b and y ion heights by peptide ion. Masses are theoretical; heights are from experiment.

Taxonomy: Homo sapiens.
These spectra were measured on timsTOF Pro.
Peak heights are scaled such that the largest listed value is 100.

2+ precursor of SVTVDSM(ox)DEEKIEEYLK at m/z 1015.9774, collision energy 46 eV
- (288.155 68) [b3]
- (387.224 75) [b4]
- (423.260 57) [y3]
- (502.251 100) [b5]
- (552.303 78) [y4]
- (589.283 84) [b6]
- (681.345 34) [y5]
- (794.429 49) [y6]
- (922.524 63) [y7]
- (980.388 16) [b9]
- (1180.610 82) [y9]
- (1295.637 15) [y10]
- (1479.652 38) [b13]

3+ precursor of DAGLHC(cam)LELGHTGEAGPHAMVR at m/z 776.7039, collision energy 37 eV
- (244.093 28) [b3]
- (355.692 52) [y6^2]
- (357.177 56) [b4]
- (419.721 50) [y8^2]
- (476.265 34) [y4]
- (512.753 46) [y10^2]
- (602.282 44) [b11^2]
- (631.807 100) [y12^2]
- (654.266 62) [b6]
- (710.377 49) [y6]
- (745.838 87) [b14^2]
- (767.350 35) [b7]
- (767.398 37) [y7]
- (781.357 88) [b15^2]
- (809.868 35) [b16^2]
- (838.435 23) [y8]
- (967.478 9) [y9]
- (986.467 60) [y18^2]
- (1009.477 63) [b9]
- (1024.499 40) [y10]
- (1071.520 18) [y20^2]
- (1125.547 19) [y11]
- (1203.557 13) [b11]

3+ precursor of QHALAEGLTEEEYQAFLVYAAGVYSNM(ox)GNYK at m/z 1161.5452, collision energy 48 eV
- (310.176 88) [y2]
- (337.162 77) [b3]
- (450.246 24) [b4]
- (481.241 30) [y4]
- (521.283 92) [b5]
- (610.274 59) [y11^2]
- (628.276 43) [y5]
- (645.793 61) [y12^2]
- (650.326 12) [b6]
- (654.807 86) [b12^2]
- (727.324 65) [y13^2]
- (736.339 51) [b13^2]
- (742.319 25) [y6]
- (800.368 10) [b14^2]
- (820.431 43) [b8]
- (829.351 65) [y7]
- (835.886 77) [b15^2]
- (909.421 56) [b16^2]
- (921.479 88) [b9]
- (965.963 100) [b17^2]
- (992.414 34) [y8]
- (1006.483 54) [y18^2]
- (1015.497 64) [b18^2]
- (1088.014 42) [y19^2]
- (1091.483 10) [y9]
- (1097.029 89) [b19^2]
- (1132.547 48) [b20^2]
- (1148.504 34) [y10]
- (1152.536 66) [y20^2]
- (1168.066 71) [b21^2]
- (1179.564 37) [b11]
- (1196.576 61) [b22^2]
- (1219.541 33) [y11]
- (1290.578 52) [y12]
- (1428.180 59) [b26^2]
- (1453.642 62) [y13]
- (1471.670 23) [b13]
- (1501.698 63) [b27^2]

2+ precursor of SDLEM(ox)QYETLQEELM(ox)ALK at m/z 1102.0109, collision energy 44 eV
- (331.234 100) [y3]
- (478.269 53) [y4]
- (720.287 53) [b6]
- (720.396 88) [y6]
- (977.497 36) [y8]
- (1191.629 13) [y10]

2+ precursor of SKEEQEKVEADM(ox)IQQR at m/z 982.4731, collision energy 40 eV
- (216.134 62) [b2]
- (544.320 79) [y4]
- (602.278 69) [b5]
- (691.356 99) [y5]
- (731.321 81) [b6]
- (859.416 65) [b7]
- (958.484 100) [b8]
- (1006.462 78) [y8]
- (1087.527 54) [b9]
- (1158.564 37) [b10]
- (1233.626 78) [y10]
- (1273.591 63) [b11]

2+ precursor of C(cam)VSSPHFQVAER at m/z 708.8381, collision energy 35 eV
- (260.106 27) [b2]
- (347.138 33) [b3]
- (375.199 70) [y3]
- (434.170 43) [b4]
- (474.267 41) [y4]
- (531.223 28) [b5]
- (602.326 100) [y5]
- (668.282 15) [b6]
- (749.394 88) [y6]
- (815.350 13) [b7]
- (886.453 26) [y7]
- (943.409 26) [b8]
- (983.506 81) [y8]
- (1042.477 6) [b9]
- (1070.538 43) [y9]
- (1113.515 36) [b10]
- (1157.570 26) [y10]
- (1242.557 6) [b11]
- (1256.638 14) [y11]

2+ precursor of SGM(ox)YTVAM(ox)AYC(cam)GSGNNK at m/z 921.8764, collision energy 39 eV
- (261.156 10) [y2]
- (292.096 35) [b3]
- (375.199 38) [y3]
- (432.220 39) [y4]
- (455.159 67) [b4]
- (519.252 48) [y5]
- (556.207 48) [b5]
- (576.274 75) [y6]
- (655.276 40) [b6]
- (726.313 44) [b7]
- (736.304 79) [y7]
- (873.348 47) [b8]
- (899.368 90) [y8]
- (944.385 44) [b9]
- (970.405 52) [y9]
- (1107.449 37) [b10]
- (1117.440 46) [y10]
- (1188.477 100) [y11]
- (1267.479 40) [b11]
- (1287.546 32) [y12]
- (1388.593 31) [y13]
- (1582.597 36) [b15]